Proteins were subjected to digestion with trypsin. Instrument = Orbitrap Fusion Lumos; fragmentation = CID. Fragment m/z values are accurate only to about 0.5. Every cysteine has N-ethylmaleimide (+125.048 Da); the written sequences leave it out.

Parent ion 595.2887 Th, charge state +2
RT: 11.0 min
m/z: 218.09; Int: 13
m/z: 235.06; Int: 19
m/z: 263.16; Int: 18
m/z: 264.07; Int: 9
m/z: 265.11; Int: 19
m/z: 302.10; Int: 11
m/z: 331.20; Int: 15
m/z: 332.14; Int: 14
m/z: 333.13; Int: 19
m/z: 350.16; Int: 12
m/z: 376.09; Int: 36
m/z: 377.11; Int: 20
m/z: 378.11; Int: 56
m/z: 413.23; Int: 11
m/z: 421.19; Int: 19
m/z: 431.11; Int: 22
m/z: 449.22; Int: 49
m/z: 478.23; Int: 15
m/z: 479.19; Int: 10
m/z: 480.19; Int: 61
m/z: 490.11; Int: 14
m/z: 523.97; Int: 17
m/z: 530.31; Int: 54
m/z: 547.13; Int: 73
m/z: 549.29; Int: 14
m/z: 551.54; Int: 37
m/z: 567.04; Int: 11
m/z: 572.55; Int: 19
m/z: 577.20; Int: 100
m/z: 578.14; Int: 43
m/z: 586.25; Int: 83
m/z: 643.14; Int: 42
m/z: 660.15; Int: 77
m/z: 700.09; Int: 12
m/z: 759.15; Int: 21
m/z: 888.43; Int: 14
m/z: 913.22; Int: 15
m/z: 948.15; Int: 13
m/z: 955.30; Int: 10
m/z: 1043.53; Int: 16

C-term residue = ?
K, that is, lysine.

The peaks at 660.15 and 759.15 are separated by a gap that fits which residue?
Observed difference: 99.00. Matching residue: valine (V). Residue mass: 99.07.

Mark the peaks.
376.09 = y3 +QTK | 490.11 = y4 +N | 547.13 = y5 +G | 660.15 = y6 +I | 759.15 = y7 +V | 888.43 = y8 +E | 302.10 = b3 +DGE | 431.11 = b4 +E | 530.31 = b5 +V | 643.14 = b6 +I | 700.09 = b7 +G | 1043.53 = b10 +NQT | 586.25 = precursor-H2O 2+

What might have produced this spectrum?
DGEEVIGNQTK, 0.99

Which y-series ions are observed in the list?
y3, y4, y5, y6, y7 and y8.

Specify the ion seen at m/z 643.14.
The ion observed at m/z 643.14 is b6. It represents the first 6 residues (DGEEVI), charge 1+.

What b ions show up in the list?
b3, b4, b5, b6, b7 and b10.

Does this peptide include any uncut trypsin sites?
None present.